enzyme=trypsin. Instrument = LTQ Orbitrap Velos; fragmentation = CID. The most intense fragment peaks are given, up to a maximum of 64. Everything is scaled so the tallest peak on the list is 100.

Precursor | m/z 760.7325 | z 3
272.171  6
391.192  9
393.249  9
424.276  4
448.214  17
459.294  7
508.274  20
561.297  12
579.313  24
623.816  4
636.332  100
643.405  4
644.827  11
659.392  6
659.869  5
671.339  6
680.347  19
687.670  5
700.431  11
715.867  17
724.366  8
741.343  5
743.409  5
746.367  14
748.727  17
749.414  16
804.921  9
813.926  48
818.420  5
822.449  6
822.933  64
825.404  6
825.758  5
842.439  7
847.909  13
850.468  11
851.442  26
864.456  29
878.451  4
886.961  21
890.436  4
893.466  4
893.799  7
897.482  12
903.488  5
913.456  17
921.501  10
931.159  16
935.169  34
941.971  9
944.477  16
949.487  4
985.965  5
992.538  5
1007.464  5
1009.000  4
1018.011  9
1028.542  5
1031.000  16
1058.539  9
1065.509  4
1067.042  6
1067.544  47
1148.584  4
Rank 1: EQ[Deamidated]DPHLVAGVAGLAATLGADFVK
Probability correct: 45%
Other contenders: other - 55%
Identified fragments:
272.171  6 none
391.192  9 none
393.249  9 y(3)
424.276  4 none
448.214  17 none
459.294  7 none
508.274  20 y(4)
561.297  12 y(5)-H2O
579.313  24 y(5)
623.816  4 none
636.332  100 y(6)
643.405  4 none
644.827  11 b(13)^2
659.392  6 none
659.869  5 none
671.339  6 b(14)-H2O^2
680.347  19 b(14)^2
687.670  5 none
700.431  11 none
715.867  17 b(15)^2
724.366  8 none
741.343  5 none
743.409  5 none
746.367  14 none
748.727  17 none
749.414  16 y(7)
804.921  9 none
813.926  48 b(17)-H2O^2
818.420  5 none
822.449  6 none
822.933  64 b(17)^2
825.404  6 none
825.758  5 none
842.439  7 b(18)-H2O^2
847.909  13 none
850.468  11 y(8)
851.442  26 b(18)^2
864.456  29 none
878.451  4 b(19)-NH3^2
886.961  21 b(19)^2
890.436  4 none
893.466  4 none
893.799  7 none
897.482  12 none
903.488  5 y(9)-H2O
913.456  17 none
921.501  10 y(9)
931.159  16 none
935.169  34 none
941.971  9 none
944.477  16 b(20)^2
949.487  4 none
985.965  5 none
992.538  5 y(10)
1007.464  5 none
1009.000  4 b(21)-H2O^2
1018.011  9 b(21)^2
1028.542  5 none
1031.000  16 none
1058.539  9 b(22)-H2O^2
1065.509  4 none
1067.042  6 none
1067.544  47 b(22)^2
1148.584  4 none